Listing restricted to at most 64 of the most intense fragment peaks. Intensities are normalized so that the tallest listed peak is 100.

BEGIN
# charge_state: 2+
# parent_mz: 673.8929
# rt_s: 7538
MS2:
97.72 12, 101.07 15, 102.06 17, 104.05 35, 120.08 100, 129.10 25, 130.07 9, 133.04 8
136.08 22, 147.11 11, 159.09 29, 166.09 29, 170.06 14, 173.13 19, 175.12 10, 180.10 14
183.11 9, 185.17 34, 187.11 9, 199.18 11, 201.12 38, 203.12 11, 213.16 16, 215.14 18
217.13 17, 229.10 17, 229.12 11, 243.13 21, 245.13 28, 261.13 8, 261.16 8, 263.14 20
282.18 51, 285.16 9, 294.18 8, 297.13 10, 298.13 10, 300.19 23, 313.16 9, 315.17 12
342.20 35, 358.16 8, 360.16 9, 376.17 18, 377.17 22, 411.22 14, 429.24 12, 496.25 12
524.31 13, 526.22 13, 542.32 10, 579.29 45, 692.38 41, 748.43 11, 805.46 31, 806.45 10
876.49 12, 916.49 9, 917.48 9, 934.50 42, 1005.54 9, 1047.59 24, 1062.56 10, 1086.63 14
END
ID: LSVIEIIGNNFK
Conf.: 99%
Mods: none; Chemical formula: C62H103N15O18; Calculated monoisotopic mass: 1345.7606 Da; Backbone bonds with an ion: 8 of 11; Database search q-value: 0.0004; Source protein: Calx-beta domain-containing protein (NEMVEDRAFT_v1g239709, A7RP49)
Fragment ions:
| m/z | ion |
|---|---|
| 147.11 | y1 |
| 294.18 | y2 |
| 579.29 | y5 |
| 692.38 | y6 |
| 805.46 | y7 |
| 934.50 | y8 |
| 1047.59 | y9 |
| 201.12 | b2 |
| 300.19 | b3 |
| 542.32 | b5 |
| 129.10 | y1-H2O |
| 916.49 | y8-H2O |
| 917.48 | y8-NH3 |
| 183.11 | b2-H2O |
| 282.18 | b3-H2O |
| 524.31 | b5-H2O |
| 173.13 | a2 |
| 185.17 | internal-VI-CO |
| 187.11 | internal-SV |
| 213.16 | internal-VI |
| 215.14 | internal-IE-CO |
| 243.13 | internal-IE |
| 285.16 | internal-IGN |
| 342.20 | internal-VIE |
| 429.24 | internal-SVIE |
| 102.06 | imm. E |
| 120.08 | imm. F |

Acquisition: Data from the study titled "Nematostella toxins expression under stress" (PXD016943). The sample was sourced from Nematostella vectensis. Conditions of this sample: material: whole polyps (3 females pooled); strain: North Carolina population; treatment: control (20 °C, normal conditions). Peptides were produced with trypsin as the protease. The mass spectrometer used was Q Exactive, with HCD as the fragmentation method.